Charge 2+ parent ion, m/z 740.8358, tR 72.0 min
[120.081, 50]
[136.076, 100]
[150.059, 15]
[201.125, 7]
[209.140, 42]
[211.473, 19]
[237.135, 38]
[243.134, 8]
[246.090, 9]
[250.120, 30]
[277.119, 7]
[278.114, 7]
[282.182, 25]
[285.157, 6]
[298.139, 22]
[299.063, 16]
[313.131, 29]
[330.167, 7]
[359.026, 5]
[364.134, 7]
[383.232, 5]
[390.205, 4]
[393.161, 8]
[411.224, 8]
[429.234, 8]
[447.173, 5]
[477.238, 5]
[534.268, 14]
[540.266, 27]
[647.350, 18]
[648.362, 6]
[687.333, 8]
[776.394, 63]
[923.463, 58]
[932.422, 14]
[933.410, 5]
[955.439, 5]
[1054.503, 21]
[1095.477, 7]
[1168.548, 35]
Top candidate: HVPEALEFMNYM (confidence 99%)
Mods: none
Formula: C67H97N15O19S2
Precursor mass error: +3.0 ppm
Share of listed intensity explained: 77%
Cleavages seen: 8 of 11
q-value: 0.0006
Source protein: Putrescine-binding periplasmic protein (BruAb1_1599, Q57BR1)
Location: 285-296
Organism: Brucella abortus
Precursor neutral mass: 1479.657 Da
Specificity: one end was not made by the enzyme
Annotated peaks: [(120.081, "immonium F"), (136.076, "immonium Y"), (150.059, "y1"), (209.140, "a2"), (237.135, "b2"), (243.134, "int(LE)"), (246.090, "int(MN)"), (250.120, "int(NY-CO)"), (277.119, "int(EF)"), (278.114, "int(NY)"), (298.139, "int(PEA)"), (390.205, "int(LEF)"), (393.161, "int(FMN)"), (411.224, "int(PEAL)"), (534.268, "b5"), (540.266, "int(PEALE)"), (647.350, "b6"), (687.333, "int(PEALEF)"), (776.394, "b7"), (923.463, "b8"), (1054.503, "b9"), (1168.548, "b10")]

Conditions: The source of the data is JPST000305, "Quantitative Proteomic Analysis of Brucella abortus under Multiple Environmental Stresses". Derived from Brucella abortus. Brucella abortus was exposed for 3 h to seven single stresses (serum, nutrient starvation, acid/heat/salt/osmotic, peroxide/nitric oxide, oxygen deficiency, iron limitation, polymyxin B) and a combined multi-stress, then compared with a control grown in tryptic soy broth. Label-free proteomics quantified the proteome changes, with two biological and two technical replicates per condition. Conditions of this sample: strain: 104-M; material: cells. Proteins were cut into peptides with trypsin. Acquisition was done on Q Exactive.